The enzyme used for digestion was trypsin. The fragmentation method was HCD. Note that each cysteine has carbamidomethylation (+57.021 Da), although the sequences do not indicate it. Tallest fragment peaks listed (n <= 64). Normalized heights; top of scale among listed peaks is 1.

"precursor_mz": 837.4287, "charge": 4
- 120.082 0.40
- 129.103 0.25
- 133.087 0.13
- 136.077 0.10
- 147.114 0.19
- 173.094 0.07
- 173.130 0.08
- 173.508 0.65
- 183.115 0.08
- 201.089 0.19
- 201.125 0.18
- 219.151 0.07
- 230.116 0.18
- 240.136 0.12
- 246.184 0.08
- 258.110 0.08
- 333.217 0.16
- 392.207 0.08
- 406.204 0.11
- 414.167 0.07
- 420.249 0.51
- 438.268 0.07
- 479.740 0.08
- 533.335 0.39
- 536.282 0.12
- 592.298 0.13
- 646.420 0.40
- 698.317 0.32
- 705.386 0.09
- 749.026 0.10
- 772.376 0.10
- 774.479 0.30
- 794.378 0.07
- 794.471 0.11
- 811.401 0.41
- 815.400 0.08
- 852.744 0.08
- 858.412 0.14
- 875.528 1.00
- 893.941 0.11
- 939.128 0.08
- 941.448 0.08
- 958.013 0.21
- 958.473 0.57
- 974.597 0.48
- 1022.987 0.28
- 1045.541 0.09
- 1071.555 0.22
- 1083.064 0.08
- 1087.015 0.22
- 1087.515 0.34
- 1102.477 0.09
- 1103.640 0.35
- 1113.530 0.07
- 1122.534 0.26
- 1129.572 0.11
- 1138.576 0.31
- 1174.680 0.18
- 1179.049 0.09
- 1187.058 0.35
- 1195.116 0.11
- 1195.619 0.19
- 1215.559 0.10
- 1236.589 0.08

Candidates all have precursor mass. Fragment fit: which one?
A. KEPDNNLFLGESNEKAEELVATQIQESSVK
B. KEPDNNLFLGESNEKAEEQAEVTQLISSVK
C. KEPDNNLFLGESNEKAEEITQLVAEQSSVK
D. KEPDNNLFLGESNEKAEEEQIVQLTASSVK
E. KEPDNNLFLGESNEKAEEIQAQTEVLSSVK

Chosen: B (KEPDNNLFLGESNEKAEEQAEVTQLISSVK). Series b and y, matched ions: 18 for A, 29 for B, 18 for C, 19 for D and 20 for E.

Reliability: 0.99
Peak assignments: 120.082 is imm(F), 129.103 is y1-H2O, 147.114 is y1, 173.094 is int. AE-CO, 173.130 is int. VT-CO, 183.115 is int. VT-H2O, 201.089 is int. AE, 201.125 is int. VT, 230.116 is int. TQ, 240.136 is b2-H2O, 246.184 is y2, 258.110 is int. EQ, 333.217 is y3, 406.204 is b7²⁺, 420.249 is y4, 438.268 is y8²⁺, 479.740 is b8²⁺, 533.335 is y5, 536.282 is b9²⁺, 646.420 is y6, 698.317 is b6, 774.479 is y7, 794.378 is b14²⁺, 811.401 is b7, 875.528 is y8, 893.941 is b16²⁺, 941.448 is b8-NH3, 958.473 is b8, 974.597 is y9, 1022.987 is b18²⁺, 1045.541 is y19²⁺, 1071.555 is b9, 1087.015 is b19²⁺, 1087.515 is b19²⁺ 13C, 1103.640 is y10, 1113.530 is b20-H2O²⁺, 1122.534 is b20²⁺, 1129.572 is y21-H2O²⁺, 1138.576 is y21²⁺, 1174.680 is y11, 1187.058 is b21²⁺, 1195.116 is y22²⁺, 1195.619 is y22²⁺ 13C, 1236.589 is b22²⁺